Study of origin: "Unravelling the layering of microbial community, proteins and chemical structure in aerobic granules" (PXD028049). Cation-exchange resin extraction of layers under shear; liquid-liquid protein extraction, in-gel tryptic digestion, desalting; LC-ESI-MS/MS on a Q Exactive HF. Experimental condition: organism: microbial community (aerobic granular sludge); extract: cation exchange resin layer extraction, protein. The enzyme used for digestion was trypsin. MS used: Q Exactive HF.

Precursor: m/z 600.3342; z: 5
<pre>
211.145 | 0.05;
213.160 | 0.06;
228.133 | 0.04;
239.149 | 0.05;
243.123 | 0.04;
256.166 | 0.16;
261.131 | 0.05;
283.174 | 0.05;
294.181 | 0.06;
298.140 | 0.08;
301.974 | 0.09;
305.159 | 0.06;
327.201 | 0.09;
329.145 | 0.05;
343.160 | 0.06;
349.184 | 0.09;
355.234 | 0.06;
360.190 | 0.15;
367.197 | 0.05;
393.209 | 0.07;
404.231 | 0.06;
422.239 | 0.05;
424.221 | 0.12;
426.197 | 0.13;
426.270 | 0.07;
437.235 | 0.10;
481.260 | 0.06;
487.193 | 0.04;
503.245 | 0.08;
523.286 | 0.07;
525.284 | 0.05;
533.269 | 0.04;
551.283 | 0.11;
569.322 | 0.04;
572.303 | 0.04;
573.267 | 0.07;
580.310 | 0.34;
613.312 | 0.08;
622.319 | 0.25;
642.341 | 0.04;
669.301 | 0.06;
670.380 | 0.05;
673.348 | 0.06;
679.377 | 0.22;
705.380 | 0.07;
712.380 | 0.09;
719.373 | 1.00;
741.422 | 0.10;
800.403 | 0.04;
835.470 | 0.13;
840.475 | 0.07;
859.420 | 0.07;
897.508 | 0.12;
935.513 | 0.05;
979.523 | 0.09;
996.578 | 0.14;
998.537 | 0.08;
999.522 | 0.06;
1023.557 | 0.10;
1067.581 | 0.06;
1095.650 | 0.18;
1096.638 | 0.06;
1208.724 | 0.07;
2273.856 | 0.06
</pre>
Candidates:
1) GVVVAIDKDVVLVDAGLKSESAIPAEQFK - fairly confident, 90%
Backbone bonds with an ion: 12 of 28
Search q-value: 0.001
Measured neutral mass: 2996.635 Da
Matched peaks: 294.181 is y2, 422.239 is y3, 551.283 is y4, 622.319 is y5, 719.373 is y6, 360.190 is y6++, 256.166 is b3, 355.234 is b4, 426.270 is b5, 897.508 is b9, 996.578 is b10, 1095.650 is b11, 1208.724 is b12, 404.231 is y3-H2O, 533.269 is y4-H2O, 298.140 is int(PAE), 329.145 is int(AEQ), 343.160 is int(VDAG), 426.197 is int(PAEQ), 573.267 is int(PAEQF)